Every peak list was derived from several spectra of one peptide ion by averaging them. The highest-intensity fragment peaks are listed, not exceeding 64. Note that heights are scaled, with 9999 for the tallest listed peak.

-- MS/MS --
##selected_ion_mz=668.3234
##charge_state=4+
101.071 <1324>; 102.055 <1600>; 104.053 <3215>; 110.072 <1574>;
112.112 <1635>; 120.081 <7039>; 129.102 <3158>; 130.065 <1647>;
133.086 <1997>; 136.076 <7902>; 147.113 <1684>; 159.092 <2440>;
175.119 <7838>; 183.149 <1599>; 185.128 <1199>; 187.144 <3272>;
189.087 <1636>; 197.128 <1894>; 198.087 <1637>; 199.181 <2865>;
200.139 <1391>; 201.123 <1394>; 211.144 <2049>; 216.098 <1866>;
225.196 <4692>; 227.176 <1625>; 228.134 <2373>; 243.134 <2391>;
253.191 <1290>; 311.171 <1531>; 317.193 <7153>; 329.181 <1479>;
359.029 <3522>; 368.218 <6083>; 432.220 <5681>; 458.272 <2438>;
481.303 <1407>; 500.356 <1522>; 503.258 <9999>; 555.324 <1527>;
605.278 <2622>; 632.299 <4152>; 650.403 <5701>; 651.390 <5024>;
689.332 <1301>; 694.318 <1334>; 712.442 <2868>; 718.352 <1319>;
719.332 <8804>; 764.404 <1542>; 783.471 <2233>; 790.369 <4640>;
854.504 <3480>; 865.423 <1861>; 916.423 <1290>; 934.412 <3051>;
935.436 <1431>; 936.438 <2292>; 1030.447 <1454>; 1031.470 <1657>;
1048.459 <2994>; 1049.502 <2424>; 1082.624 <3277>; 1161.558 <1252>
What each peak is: y1 = 175.119, y3 = 317.193, y4 = 432.220, y5 = 503.258, y6 = 632.299, y7 = 719.332, y8 = 790.369, y10 = 934.412, y11 = 1048.459, y12 = 1161.558, b2 = 243.134, b7 = 936.438, y10-H2O = 916.423, y11-H2O = 1030.447, int. GSA-H2O = 198.087, int. II-CO = 199.181, int. IN-CO = 200.139, int. GSA = 216.098, int. II = 227.176, int. IN = 228.134, E immonium = 102.055, M immonium = 104.053, Y immonium = 136.076, W immonium = 159.092
Best candidate: IEKDWYTLMN[Deamidated]TIINGSASEADAAR 0.85; IEKDWYTLMNTIIN[Deamidated]GSASEADAAR 0.10
These differ only in where the modification sits.
Mods: deamidation on N10
Matched intensity: 48%
Backbone bonds with an ion: 12 of 23
Protein match: Stringent starvation protein A (sspA, P0ACA3)
Position in protein: 106-129
Species: Escherichia coli
Stretches of unproven order: I1-E2, K3-T7, L8-I12, G15-S16

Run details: The sample was prepared from Escherichia coli. These are HCD spectra.